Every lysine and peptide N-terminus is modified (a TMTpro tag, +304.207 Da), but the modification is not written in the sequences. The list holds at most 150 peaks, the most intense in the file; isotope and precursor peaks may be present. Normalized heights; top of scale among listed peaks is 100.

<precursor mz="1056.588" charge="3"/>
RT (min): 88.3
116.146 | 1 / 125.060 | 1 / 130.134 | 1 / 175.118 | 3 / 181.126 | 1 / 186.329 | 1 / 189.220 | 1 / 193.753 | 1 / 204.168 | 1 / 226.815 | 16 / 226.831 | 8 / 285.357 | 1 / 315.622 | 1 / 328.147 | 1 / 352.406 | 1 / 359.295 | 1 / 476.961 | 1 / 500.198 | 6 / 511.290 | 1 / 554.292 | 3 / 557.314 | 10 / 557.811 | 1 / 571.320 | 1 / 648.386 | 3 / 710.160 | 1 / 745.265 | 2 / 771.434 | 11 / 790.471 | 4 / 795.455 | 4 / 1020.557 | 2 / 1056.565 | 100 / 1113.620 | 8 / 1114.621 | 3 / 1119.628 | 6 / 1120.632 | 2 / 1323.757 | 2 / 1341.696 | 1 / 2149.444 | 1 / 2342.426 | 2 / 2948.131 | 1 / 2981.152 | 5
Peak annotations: 130.134 reporter ion | 500.198 internal PGETD | 557.314 y(8)++ | 557.811 y(8)++ isotope | 648.386 b(3) | 790.471 y(5) | 795.455 b(4) | 1020.557 b(6) | 1113.620 y(8) | 1114.621 y(8) isotope | 1119.628 b(7) | 1120.632 b(7) isotope | 1323.757 y(10)
Candidates:
1. ELTFPQVPGETDIIPLPPEPANKG - 0.90
Mods: only the fixed ones; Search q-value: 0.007; Protein: Putative pirin-related protein (Bd1232, Q6MNL6); Location: 275-298; Taxon: Bdellovibrio bacteriovorus; Stretches of unproven order: E1-T3, P5-Q6, P8-I14, P15-L16, P17-E19, P20-G24

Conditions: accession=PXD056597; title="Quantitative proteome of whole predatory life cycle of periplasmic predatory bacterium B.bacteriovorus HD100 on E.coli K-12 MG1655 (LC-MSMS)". Sample from Bdellovibrio bacteriovorus HD100. The sample was digested using trypsin. Acquired on Orbitrap Fusion Lumos.